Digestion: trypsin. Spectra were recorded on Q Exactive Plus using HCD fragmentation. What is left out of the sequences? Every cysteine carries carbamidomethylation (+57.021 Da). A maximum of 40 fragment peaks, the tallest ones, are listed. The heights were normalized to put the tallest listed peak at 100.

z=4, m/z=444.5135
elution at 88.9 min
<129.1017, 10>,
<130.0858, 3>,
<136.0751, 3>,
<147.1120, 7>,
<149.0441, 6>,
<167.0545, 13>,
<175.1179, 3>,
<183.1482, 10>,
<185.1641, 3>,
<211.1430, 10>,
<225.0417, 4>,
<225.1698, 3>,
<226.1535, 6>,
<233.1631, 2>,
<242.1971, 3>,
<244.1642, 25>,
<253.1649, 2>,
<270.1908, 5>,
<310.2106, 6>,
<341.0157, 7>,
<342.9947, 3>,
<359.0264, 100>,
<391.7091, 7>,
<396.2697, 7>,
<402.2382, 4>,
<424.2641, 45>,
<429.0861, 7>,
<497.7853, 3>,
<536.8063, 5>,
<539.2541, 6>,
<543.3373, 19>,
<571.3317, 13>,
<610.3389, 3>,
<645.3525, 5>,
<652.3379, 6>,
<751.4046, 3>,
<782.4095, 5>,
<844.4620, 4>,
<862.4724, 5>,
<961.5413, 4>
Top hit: RIPGFPIVLHGSSAVPK (prob. 99%)
Formula: C83H135N23O20; Calculated monoisotopic mass: 1774.0254 Da; Mass error: -0.3 ppm; Cleavages seen: 8 of 16; Order not shown by the fragments: R1-I2, P3-G4, P6-I7, V8-L9, G11-V15
Matched peaks:
<129.1017, 10> (y1-H2O),
<130.0858, 3> (y1-NH3),
<136.0751, 3> (none),
<147.1120, 7> (y1),
<149.0441, 6> (none),
<167.0545, 13> (none),
<175.1179, 3> (b3-H2O^2),
<183.1482, 10> (none),
<185.1641, 3> (none),
<211.1430, 10> (none),
<225.0417, 4> (none),
<225.1698, 3> (none),
<226.1535, 6> (y2-H2O),
<233.1631, 2> (none),
<242.1971, 3> (a2),
<244.1642, 25> (y2),
<253.1649, 2> (b2-NH3),
<270.1908, 5> (b2),
<310.2106, 6> (internal-PIV),
<341.0157, 7> (none),
<342.9947, 3> (none),
<359.0264, 100> (none),
<391.7091, 7> (y8^2),
<396.2697, 7> (a4),
<402.2382, 4> (y12^3),
<424.2641, 45> (b4),
<429.0861, 7> (none),
<497.7853, 3> (y10^2),
<536.8063, 5> (none),
<539.2541, 6> (none),
<543.3373, 19> (a5),
<571.3317, 13> (b5),
<610.3389, 3> (none),
<645.3525, 5> (y7),
<652.3379, 6> (none),
<751.4046, 3> (none),
<782.4095, 5> (y8),
<844.4620, 4> (none),
<862.4724, 5> (none),
<961.5413, 4> (none)